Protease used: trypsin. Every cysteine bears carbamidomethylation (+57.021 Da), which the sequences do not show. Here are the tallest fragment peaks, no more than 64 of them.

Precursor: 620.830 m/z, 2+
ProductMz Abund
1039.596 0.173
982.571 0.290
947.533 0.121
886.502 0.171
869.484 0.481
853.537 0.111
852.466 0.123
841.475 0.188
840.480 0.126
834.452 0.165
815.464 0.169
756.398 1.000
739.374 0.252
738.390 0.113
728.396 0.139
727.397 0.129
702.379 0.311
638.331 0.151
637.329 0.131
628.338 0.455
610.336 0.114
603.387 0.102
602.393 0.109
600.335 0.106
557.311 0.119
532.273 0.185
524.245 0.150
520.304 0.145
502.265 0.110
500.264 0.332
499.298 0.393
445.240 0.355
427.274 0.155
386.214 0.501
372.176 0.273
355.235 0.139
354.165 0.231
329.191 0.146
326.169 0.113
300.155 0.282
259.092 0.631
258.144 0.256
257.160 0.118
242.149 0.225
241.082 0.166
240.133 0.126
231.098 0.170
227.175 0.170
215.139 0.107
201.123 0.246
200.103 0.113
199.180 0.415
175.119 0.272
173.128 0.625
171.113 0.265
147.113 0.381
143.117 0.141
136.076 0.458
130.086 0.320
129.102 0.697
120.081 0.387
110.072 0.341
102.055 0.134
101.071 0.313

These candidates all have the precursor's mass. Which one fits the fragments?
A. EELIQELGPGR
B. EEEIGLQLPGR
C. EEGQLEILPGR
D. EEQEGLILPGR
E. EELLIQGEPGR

The answer is A, EELIQELGPGR. Per candidate, the matched b and y ions number 10 for A, 6 for B, 4 for C, 4 for D and 7 for E.

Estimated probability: 0.99
Marked peaks:
y1 175.12
y3 329.19
y4 386.21
y5 499.30
y6 628.34
y7 756.40
y8 869.48
y9 982.57
b2 259.09
b3 372.18
y7-H2O 738.39
y7-NH3 739.37
b2-H2O 241.08
b3-H2O 354.17
a1 102.06
a2 231.10
internal ELG 300.16
internal LIQ 355.24
immonium Q 101.07